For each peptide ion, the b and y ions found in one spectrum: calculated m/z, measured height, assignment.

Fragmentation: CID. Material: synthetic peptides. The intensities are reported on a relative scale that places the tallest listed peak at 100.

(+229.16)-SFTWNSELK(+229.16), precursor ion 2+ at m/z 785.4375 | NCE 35
    m/z 489.360 intensidad 100 (y2)
    m/z 1081.515 intensidad 82 (b7)
    m/z 819.477 intensidad 78 (y5)
    m/z 1005.557 intensidad 77 (y6)
    m/z 565.318 intensidad 69 (b3)
    m/z 1106.604 intensidad 66 (y7)
    m/z 705.434 intensidad 63 (y4)
    m/z 376.276 intensidad 61 (y1)
    m/z 1194.599 intensidad 48 (b8)
    m/z 464.271 intensidad 44 (b2)
    m/z 865.441 intensidad 39 (b5)
    m/z 751.398 intensidad 34 (b4)
    m/z 1253.673 intensidad 32 (y8)
    m/z 317.202 intensidad 27 (b1)
    m/z 618.402 intensidad 26 (y3)
    m/z 952.473 intensidad 18 (b6)

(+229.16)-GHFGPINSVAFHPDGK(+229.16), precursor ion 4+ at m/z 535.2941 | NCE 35
    m/z 498.600 intensidad 100 (b12(3+))
    m/z 504.279 intensidad 90 (y12(3+))
    m/z 650.846 intensidad 74 (y10(2+))
    m/z 645.377 intensidad 65 (y4)
    m/z 747.396 intensidad 57 (b12(2+))
    m/z 424.251 intensidad 52 (b2)
    m/z 523.286 intensidad 49 (y13(3+))
    m/z 628.340 intensidad 49 (b4)
    m/z 323.192 intensidad 47 (y4(2+))
    m/z 678.867 intensidad 45 (b11(2+))
    m/z 572.309 intensidad 42 (y14(3+))
    m/z 605.333 intensidad 37 (b10(2+))
    m/z 500.774 intensidad 35 (y7(2+))
    m/z 314.674 intensidad 34 (b4(2+))
    m/z 476.764 intensidad 33 (b7(2+))
    m/z 520.280 intensidad 33 (b8(2+))
    m/z 376.276 intensidad 31 (y1)
    m/z 593.825 intensidad 31 (y9(2+))
    m/z 419.742 intensidad 30 (b6(2+))
    m/z 433.297 intensidad 30 (y2)
    m/z 755.914 intensidad 30 (y12(2+))
    m/z 550.309 intensidad 26 (y8(2+))
    m/z 571.319 intensidad 25 (b3)
    m/z 310.506 intensidad 24 (y6(3+))
    m/z 548.324 intensidad 24 (y3)
    m/z 707.388 intensidad 20 (y11(2+))
    m/z 391.722 intensidad 16 (y5(2+))
    m/z 784.425 intensidad 16 (y13(2+))
    m/z 465.256 intensidad 14 (y6(2+))
    m/z 569.814 intensidad 14 (b9(2+))
    m/z 363.200 intensidad 12 (b5(2+))
    m/z 434.233 intensidad 11 (y10(3+))
    m/z 471.928 intensidad 11 (y11(3+))
    m/z 617.995 intensidad 11 (y15(3+))
    m/z 588.300 intensidad 9 (b15(3+))
    m/z 725.393 intensidad 9 (b5)
    m/z 396.219 intensidad 7 (y9(3+))
    m/z 367.208 intensidad 6 (y8(3+))
    m/z 782.436 intensidad 6 (y5)
    m/z 286.163 intensidad 5 (b3(2+))
    m/z 287.192 intensidad 3 (b1)
    m/z 838.477 intensidad 3 (b6)
    m/z 261.483 intensidad 2 (y5(3+))
    m/z 530.951 intensidad 2 (b13(3+))
    m/z 853.436 intensidad 2 (b14(2+))
    m/z 929.504 intensidad 2 (y6)
    m/z 1000.541 intensidad 2 (y7)
    m/z 1356.726 intensidad 2 (b11)
    m/z 212.629 intensidad 1 (b2(2+))
    m/z 334.185 intensidad 1 (y7(3+))
    m/z 795.923 intensidad 1 (b13(2+))
    m/z 857.959 intensidad 1 (y14(2+))

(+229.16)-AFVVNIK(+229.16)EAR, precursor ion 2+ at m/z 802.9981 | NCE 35
    m/z 646.413 intensidad 100 (b4)
    m/z 1359.840 intensidad 82 (b8)
    m/z 1058.652 intensidad 69 (y7)
    m/z 547.344 intensidad 68 (b3)
    m/z 1304.789 intensidad 61 (y9)
    m/z 715.942 intensidad 45 (b9(2+))
    m/z 959.584 intensidad 44 (y6)
    m/z 1430.877 intensidad 43 (b9)
    m/z 1157.720 intensidad 42 (y8)
    m/z 448.276 intensidad 40 (b2)
    m/z 760.456 intensidad 40 (b5)
    m/z 301.207 intensidad 39 (b1)
    m/z 732.457 intensidad 35 (y4)
    m/z 652.898 intensidad 26 (y9(2+))
    m/z 246.156 intensidad 25 (y2)
    m/z 615.902 intensidad 23 (b7(2+))
    m/z 680.424 intensidad 22 (b8(2+))
    m/z 845.541 intensidad 22 (y5)
    m/z 1230.797 intensidad 21 (b7)
    m/z 873.540 intensidad 13 (b6)
    m/z 529.830 intensidad 12 (y7(2+))
    m/z 579.364 intensidad 6 (y8(2+))
    m/z 375.199 intensidad 1 (y3)
    m/z 480.295 intensidad 1 (y6(2+))

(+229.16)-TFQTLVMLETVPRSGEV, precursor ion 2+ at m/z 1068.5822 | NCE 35
    m/z 1010.043 intensidad 100 (b16(2+))
    m/z 1050.586 intensidad 91 (b7)
    m/z 919.545 intensidad 86 (b6)
    m/z 1217.620 intensidad 78 (y11)
    m/z 844.452 intensidad 69 (y8)
    m/z 820.477 intensidad 61 (b5)
    m/z 644.336 intensidad 52 (y6)
    m/z 1316.688 intensidad 51 (y12)
    m/z 1292.712 intensidad 48 (b9)
    m/z 1163.670 intensidad 34 (b8)
    m/z 973.495 intensidad 33 (y9)
    m/z 707.393 intensidad 31 (b4)
    m/z 606.345 intensidad 30 (b3)
    m/z 1086.579 intensidad 29 (y10)
    m/z 1530.820 intensidad 26 (y14)
    m/z 1429.772 intensidad 23 (y13)
    m/z 873.495 intensidad 22 (b13(2+))
    m/z 1805.947 intensidad 17 (y16)
    m/z 743.405 intensidad 16 (y7)
    m/z 1658.878 intensidad 13 (y15)
    m/z 478.286 intensidad 11 (b2)
    m/z 1393.760 intensidad 10 (b10)
    m/z 331.218 intensidad 8 (b1)
    m/z 903.477 intensidad 6 (y16(2+))
    m/z 917.011 intensidad 6 (b14(2+))
    m/z 945.521 intensidad 6 (b15(2+))
    m/z 547.283 intensidad 3 (y5)
    m/z 765.913 intensidad 3 (y14(2+))
    m/z 487.251 intensidad 2 (y9(2+))
    m/z 609.313 intensidad 2 (y11(2+))
    m/z 1492.828 intensidad 2 (b11)
    m/z 829.943 intensidad 1 (y15(2+))

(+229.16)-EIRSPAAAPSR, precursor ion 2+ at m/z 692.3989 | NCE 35
    m/z 513.296 intensidad 100 (y10(2+))
    m/z 669.368 intensidad 24 (y7)
    m/z 756.400 intensidad 23 (y8)
    m/z 1025.594 intensidad 21 (b8)
    m/z 628.398 intensidad 18 (b3)
    m/z 359.213 intensidad 17 (b1)
    m/z 605.343 intensidad 13 (b10(2+))
    m/z 1209.679 intensidad 11 (b10)
    m/z 472.297 intensidad 5 (b2)
    m/z 561.827 intensidad 5 (b9(2+))
    m/z 954.557 intensidad 5 (b7)
    m/z 456.754 intensidad 4 (y9(2+))
    m/z 430.241 intensidad 3 (y4)
    m/z 477.782 intensidad 3 (b7(2+))
    m/z 715.430 intensidad 3 (b4)
    m/z 442.264 intensidad 2 (b6(2+))
    m/z 501.278 intensidad 2 (y5)
    m/z 572.315 intensidad 2 (y6)
    m/z 883.520 intensidad 2 (b6)
    m/z 912.501 intensidad 1 (y9)

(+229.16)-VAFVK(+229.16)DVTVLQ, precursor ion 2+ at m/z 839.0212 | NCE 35
    m/z 765.987 intensidad 100 (b10(2+))
    m/z 709.445 intensidad 73 (b9(2+))
    m/z 659.910 intensidad 41 (b8(2+))
    m/z 559.852 intensidad 34 (b6(2+))
    m/z 609.387 intensidad 10 (b7(2+))
    m/z 646.413 intensidad 5 (b4)
    m/z 329.239 intensidad 3 (b1)
    m/z 400.276 intensidad 3 (b2)
    m/z 547.344 intensidad 3 (b3)
    m/z 1031.630 intensidad 3 (y7)
    m/z 1118.697 intensidad 3 (b6)
    m/z 1130.698 intensidad 3 (y8)
    m/z 1217.766 intensidad 3 (b7)
    m/z 502.339 intensidad 2 (b5(2+))
    m/z 674.372 intensidad 2 (y6)
    m/z 1003.670 intensidad 2 (b5)
    m/z 1277.767 intensidad 2 (y9)
    m/z 1318.813 intensidad 2 (b8)
    m/z 1348.804 intensidad 2 (y10)
    m/z 1417.882 intensidad 2 (b9)

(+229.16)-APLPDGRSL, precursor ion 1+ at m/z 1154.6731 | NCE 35
    m/z 432.257 intensidad 100 (y4)
    m/z 723.424 intensidad 86 (b5)
    m/z 854.473 intensidad 31 (y8)
    m/z 936.546 intensidad 27 (b7)
    m/z 1023.578 intensidad 23 (b8)
    m/z 511.344 intensidad 21 (b3)
    m/z 644.336 intensidad 12 (y6)
    m/z 780.445 intensidad 4 (b6)
    m/z 398.260 intensidad 3 (b2)
    m/z 547.283 intensidad 2 (y5)
    m/z 608.397 intensidad 1 (b4)
    m/z 757.420 intensidad 1 (y7)

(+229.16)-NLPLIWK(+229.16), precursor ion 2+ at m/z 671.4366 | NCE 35
    m/z 885.576 intensidad 100 (y5)
    m/z 457.297 intensidad 64 (b2)
    m/z 344.213 intensidad 56 (b1)
    m/z 562.355 intensidad 46 (y2)
    m/z 780.518 intensidad 21 (b5)
    m/z 376.276 intensidad 20 (y1)
    m/z 998.660 intensidad 11 (y6)
    m/z 554.350 intensidad 6 (b3)
    m/z 966.597 intensidad 6 (b6)
    m/z 788.523 intensidad 5 (y4)
    m/z 675.439 intensidad 3 (y3)
    m/z 499.834 intensidad 1 (y6(2+))

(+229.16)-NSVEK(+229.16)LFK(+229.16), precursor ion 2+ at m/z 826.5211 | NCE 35
    m/z 376.276 intensidad 100 (y1)
    m/z 993.686 intensidad 93 (y4)
    m/z 638.887 intensidad 81 (b7(2+))
    m/z 659.356 intensidad 79 (b4)
    m/z 1129.698 intensidad 79 (b6)
    m/z 1276.767 intensidad 79 (b7)
    m/z 523.344 intensidad 76 (y2)
    m/z 1016.614 intensidad 75 (b5)
    m/z 654.918 intensidad 70 (y7(2+))
    m/z 1122.729 intensidad 69 (y5)
    m/z 497.347 intensidad 58 (y4(2+))
    m/z 636.428 intensidad 54 (y3)
    m/z 1308.829 intensidad 52 (y7)
    m/z 344.213 intensidad 36 (b1)
    m/z 1221.797 intensidad 33 (y6)
    m/z 431.245 intensidad 31 (b2)
    m/z 530.314 intensidad 30 (b3)
    m/z 565.353 intensidad 29 (b6(2+))
    m/z 611.402 intensidad 27 (y6(2+))
    m/z 508.811 intensidad 9 (b5(2+))
    m/z 561.868 intensidad 7 (y5(2+))

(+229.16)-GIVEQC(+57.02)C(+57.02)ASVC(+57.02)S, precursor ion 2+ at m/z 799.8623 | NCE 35
    m/z 1333.644 intensidad 100 (b10)
    m/z 756.445 intensidad 34 (b5)
    m/z 266.081 intensidad 28 (y2)
    m/z 1147.544 intensidad 25 (b8)
    m/z 1234.576 intensidad 19 (b9)
    m/z 499.344 intensidad 17 (b3)
    m/z 1100.380 intensidad 11 (y9)
    m/z 628.387 intensidad 10 (b4)
    m/z 843.279 intensidad 9 (y7)
    m/z 916.476 intensidad 9 (b6)
    m/z 452.181 intensidad 7 (y4)
    m/z 1076.507 intensidad 7 (b7)
    m/z 365.149 intensidad 6 (y3)
    m/z 400.276 intensidad 6 (b2)
    m/z 683.249 intensidad 6 (y6)
    m/z 971.338 intensidad 5 (y8)
    m/z 523.218 intensidad 4 (y5)
    m/z 1199.449 intensidad 4 (y10)
    m/z 287.192 intensidad 2 (b1)